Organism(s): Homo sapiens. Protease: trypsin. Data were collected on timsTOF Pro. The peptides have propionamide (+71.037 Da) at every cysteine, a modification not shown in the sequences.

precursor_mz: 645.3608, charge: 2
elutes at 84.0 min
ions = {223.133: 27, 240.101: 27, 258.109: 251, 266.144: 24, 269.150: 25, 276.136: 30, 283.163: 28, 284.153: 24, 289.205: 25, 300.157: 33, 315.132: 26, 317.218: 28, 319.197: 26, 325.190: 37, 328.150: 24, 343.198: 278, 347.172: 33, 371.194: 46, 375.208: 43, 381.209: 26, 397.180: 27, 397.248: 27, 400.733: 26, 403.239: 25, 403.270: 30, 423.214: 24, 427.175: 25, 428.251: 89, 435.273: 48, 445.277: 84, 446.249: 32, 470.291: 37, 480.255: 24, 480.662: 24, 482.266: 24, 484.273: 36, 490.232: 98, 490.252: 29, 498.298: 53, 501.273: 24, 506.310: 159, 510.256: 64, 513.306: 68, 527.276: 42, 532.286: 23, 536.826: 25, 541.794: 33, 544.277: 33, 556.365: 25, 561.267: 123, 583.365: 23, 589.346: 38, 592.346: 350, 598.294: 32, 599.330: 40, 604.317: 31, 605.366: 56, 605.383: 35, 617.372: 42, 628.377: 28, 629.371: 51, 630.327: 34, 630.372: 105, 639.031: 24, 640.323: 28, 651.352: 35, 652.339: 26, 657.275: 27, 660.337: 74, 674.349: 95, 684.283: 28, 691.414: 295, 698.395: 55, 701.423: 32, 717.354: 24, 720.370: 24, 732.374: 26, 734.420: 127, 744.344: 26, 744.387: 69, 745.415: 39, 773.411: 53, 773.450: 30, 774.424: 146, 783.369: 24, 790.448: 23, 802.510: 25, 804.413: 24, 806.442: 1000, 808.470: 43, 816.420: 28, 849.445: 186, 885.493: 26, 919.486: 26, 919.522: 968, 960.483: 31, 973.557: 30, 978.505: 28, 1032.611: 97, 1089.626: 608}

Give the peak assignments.
317.218 y_3 +AVK, 445.277 y_4 +Q, 592.346 y_5 +F, 691.414 y_6 +V, 806.442 y_7 +D, 919.522 y_8 +L, 1032.611 y_9 +L, 1089.626 y_10 +G, 258.109 b_3 +AEG, 371.194 b_4 +L, 484.273 b_5 +L, 428.251 y_4-NH3, 240.101 b_3-H2O, 343.198 a_4, 276.136 int. FQ, 300.157 int. EGL, 347.172 int. FQA, 490.232 int. DVFQ

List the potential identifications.
AEGLLDVFQAVK
Estimated probability: 0.99
Alternatives: none in contention

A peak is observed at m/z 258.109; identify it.
m/z 258.109 = b_3; the first 3 residues (AEG), charge 1+.

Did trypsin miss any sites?
None were missed.